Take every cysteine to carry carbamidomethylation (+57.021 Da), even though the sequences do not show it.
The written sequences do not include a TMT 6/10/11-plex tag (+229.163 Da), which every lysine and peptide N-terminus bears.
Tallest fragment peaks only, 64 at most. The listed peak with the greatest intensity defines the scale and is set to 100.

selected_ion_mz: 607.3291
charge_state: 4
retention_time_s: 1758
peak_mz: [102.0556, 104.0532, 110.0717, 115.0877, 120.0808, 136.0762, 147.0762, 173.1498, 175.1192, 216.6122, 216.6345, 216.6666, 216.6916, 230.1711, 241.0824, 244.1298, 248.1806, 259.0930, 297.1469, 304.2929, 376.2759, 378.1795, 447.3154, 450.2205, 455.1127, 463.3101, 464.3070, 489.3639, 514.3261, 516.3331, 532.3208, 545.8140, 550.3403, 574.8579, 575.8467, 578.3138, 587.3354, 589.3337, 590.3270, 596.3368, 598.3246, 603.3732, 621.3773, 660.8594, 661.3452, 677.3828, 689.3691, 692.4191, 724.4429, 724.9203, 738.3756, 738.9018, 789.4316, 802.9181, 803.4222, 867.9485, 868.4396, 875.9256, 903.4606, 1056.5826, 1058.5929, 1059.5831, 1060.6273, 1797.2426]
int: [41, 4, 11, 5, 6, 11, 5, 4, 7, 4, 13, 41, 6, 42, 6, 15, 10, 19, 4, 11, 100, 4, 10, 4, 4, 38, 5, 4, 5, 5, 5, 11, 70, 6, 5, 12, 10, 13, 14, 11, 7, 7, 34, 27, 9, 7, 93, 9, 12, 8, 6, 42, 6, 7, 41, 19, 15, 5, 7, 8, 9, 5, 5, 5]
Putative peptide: SKTDEATEGVEEAASSK (99%)
Molecular formula: C93[13C]12H175N22[15N]3O39; Calculated monoisotopic mass: 2425.2793 Da; Intensity explained: 63%; Bond coverage: 11 of 16; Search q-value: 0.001; Order not shown by the fragments: S1-A6
Marked peaks:
mz,ion
102.0556,imm. E
230.1711,cleaved tag
241.0824,int EE-H2O
259.0930,int EE
376.2759,y1
463.3101,y2
545.8140,b6++
550.3403,y3
587.3354,b7-H2O++
596.3368,b7++
603.3732,y4-H2O
621.3773,y4
660.8594,b8++
689.3691,b9++
692.4191,y5
738.9018,b10++
803.4222,b11++
867.9485,b12++
903.4606,b13++

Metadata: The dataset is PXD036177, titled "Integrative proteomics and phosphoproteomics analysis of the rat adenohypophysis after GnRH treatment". Source organism: Rattus norvegicus. Sample details: material: adenohypophysis; multiplexed conditions: negative control and GnRH (gonadorelin) treated. Peptides were produced with trypsin as the protease. Run on Q Exactive HF, fragmented with HCD.